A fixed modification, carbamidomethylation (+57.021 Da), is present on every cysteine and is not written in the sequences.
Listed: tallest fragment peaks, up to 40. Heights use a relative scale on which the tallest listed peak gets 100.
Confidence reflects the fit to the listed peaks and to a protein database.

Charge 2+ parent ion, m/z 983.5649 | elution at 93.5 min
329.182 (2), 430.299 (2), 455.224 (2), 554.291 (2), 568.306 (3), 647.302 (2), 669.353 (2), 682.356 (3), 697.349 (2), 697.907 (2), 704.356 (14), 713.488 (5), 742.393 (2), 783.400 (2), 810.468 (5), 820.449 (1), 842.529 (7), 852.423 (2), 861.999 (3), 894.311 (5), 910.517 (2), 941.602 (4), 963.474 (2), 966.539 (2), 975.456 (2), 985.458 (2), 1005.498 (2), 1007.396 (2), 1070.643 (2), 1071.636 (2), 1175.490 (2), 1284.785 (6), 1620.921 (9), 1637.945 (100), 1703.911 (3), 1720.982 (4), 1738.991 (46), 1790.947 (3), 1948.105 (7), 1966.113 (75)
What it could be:
1. NITPQQTIEVEGLLLGLK - confident, 99%
Molecular formula: C88H152N22O28
Precursor error: +0.3 ppm
Intensity explained: 82%
Cleavages seen: 10 of 17
Observed mass: 1965.115 Da
Matched peaks:
1637.945,y15
1966.113,parent
1738.991,y16
1620.921,y15-17
842.529,y8
1284.785,y12
810.468,y15-18^2+
713.488,y7
1720.982,y16-18
941.602,y9
682.356,b6
568.306,internal PQQTI
430.299,y4
697.349,internal PQQTIE
1070.643,y10
329.182,b3
783.400,b7
554.291,b5
697.907,y13-18^2+
455.224,internal TPQQ

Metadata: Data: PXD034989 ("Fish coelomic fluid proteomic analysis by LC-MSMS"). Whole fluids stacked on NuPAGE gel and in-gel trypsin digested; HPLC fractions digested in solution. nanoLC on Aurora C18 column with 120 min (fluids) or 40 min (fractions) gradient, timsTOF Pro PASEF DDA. Proteins were proteolysed with trypsin. Spectrometer: timsTOF Pro.